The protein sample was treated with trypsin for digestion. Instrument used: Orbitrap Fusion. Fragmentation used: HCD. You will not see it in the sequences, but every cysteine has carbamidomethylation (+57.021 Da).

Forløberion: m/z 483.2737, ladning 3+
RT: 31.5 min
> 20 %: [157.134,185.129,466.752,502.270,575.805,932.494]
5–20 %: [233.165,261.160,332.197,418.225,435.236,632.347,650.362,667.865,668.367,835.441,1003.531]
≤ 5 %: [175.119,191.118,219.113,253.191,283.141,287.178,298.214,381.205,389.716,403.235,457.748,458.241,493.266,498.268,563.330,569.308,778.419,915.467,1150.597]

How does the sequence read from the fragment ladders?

The precursor at m/z 483.2737 with charge 3+ has a neutral mass of 1446.799 Da.

In the y series, reading runs from the C-terminus and begins at water plus a proton (19.018):
y1 175.119: +156.101 = R
y3 435.236: +260.117 = a gap (could be L/I + M(+15.99), or P + Y, in either order)
y4 563.330: +128.094 = K
y5 650.362: +87.032 = S
y6 778.419: +128.057 = Q
y7 835.441: +57.022 = G
y8 932.494: +97.053 = P
y9 1003.531: +71.037 = A
y10 1150.597: +147.066 = F
Intact peptide (MH+) less the final y ion: 297.21 = a gap, not read here

b series, reading in from the N-terminus, initial value a proton (1.007):
b2 185.129: +184.122 = a gap (could be A + L/I, in either order)
b3 298.214: +113.085 = L/I

Reading, N- to C-terminus: [184.122]LFAPGQSK[260.117]R (unresolved stretches are given as masses). Any L could be I.

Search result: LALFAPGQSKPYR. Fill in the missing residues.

Gap 184.122 -> LA (184.121)
Gap 260.117 -> PY (260.116)
The whole peptide comes to 1446.798 Da, against 1446.799 measured.

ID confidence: 99%
Interpreted peaks:
- 157.134: a2+
- 175.119: y1+
- 185.129: b2+
- 191.118: internal FA-CO
- 219.113: internal FA
- 233.165: internal LF-CO
- 261.160: internal LF
- 283.141: internal PGQ
- 298.214: b3+
- 332.197: internal ALF
- 381.205: y6-NH3++
- 389.716: y6++
- 403.235: internal ALFA
- 418.225: y7++
- 435.236: y3+
- 457.748: y8-H2O++
- 458.241: y8-NH3++
- 466.752: y8++
- 493.266: y9-H2O++
- 498.268: internal PGQSK
- 502.270: y9++
- 563.330: y4+
- 575.805: y10++
- 632.347: y11++
- 650.362: y5+
- 667.865: y12++
- 668.367: y12++ M+1
- 778.419: y6+
- 835.441: y7+
- 915.467: y8-NH3+
- 932.494: y8+
- 1003.531: y9+
- 1150.597: y10+